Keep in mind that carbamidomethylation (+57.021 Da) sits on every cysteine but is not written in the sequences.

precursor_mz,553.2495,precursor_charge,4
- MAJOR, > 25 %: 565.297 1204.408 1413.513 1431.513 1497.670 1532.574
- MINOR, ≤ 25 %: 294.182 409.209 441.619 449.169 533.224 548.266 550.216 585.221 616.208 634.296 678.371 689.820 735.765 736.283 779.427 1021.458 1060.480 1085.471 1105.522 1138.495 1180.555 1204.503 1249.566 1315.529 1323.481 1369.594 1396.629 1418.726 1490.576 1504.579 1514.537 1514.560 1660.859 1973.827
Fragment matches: none
Suggested sequence: unknown
Measured neutral mass: 2208.969 Da

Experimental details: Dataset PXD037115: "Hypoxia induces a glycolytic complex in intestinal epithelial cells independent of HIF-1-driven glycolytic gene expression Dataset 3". The sample was obtained from Homo sapiens. The sample: strain: Caco-2; material: cells. Proteins were digested with trypsin. The mass spectrometer was Q Exactive. Charge deconvolution was applied to those fragments whose charge was readable.